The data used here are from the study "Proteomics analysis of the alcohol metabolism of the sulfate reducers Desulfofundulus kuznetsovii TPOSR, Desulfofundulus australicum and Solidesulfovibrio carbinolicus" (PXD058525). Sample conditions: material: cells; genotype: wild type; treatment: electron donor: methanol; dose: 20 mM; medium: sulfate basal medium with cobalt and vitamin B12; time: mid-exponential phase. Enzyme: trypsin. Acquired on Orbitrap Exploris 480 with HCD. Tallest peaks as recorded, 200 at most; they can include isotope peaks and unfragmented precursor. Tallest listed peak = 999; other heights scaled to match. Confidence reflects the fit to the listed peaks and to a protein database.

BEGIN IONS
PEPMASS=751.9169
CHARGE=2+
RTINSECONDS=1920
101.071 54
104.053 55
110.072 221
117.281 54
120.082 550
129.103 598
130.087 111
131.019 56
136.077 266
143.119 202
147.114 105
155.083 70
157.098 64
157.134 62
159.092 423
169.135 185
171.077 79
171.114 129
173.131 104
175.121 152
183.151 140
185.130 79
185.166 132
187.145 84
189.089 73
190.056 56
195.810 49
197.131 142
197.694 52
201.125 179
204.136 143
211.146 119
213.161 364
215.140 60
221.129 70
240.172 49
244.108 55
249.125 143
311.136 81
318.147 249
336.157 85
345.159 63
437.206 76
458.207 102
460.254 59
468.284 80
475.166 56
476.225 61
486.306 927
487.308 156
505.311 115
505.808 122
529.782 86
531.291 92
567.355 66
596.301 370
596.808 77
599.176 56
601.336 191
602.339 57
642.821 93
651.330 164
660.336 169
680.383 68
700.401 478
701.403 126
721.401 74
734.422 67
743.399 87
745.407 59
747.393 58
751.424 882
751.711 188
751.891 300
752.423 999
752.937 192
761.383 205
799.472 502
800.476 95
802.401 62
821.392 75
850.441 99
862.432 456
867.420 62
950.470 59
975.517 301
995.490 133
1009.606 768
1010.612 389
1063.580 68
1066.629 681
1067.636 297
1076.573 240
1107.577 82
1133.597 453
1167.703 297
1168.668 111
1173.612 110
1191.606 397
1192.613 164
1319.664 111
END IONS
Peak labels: imm F (120.082) | b2-18 (171.077) | y1 (175.121) | b2 (189.089) | b3-18 (318.147) | b3 (336.157) | b4 (437.206) | y4 (486.306) | y4 iso1 (487.308) | y9(2+) (505.311) | y9(2+) iso1 (505.808) | y5 (601.336) | y5 iso1 (602.339) | y6 (700.401) | y6 iso1 (701.403) | parent-17(2+) (743.399) | y7 (799.472) | y7 iso1 (800.476) | y9 (1009.606) | y9 iso1 (1010.612) | y10 (1066.629) | y10 iso1 (1067.636)
Likeliest peptide: STFTGPIVVDPITR (near certain, 99%)
Mods: none
Explained intensity: 33%
Backbone bonds with an ion: 9 of 13
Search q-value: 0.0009
Measured neutral mass: 1501.819 Da
Peptide ends: one end was not made by the enzyme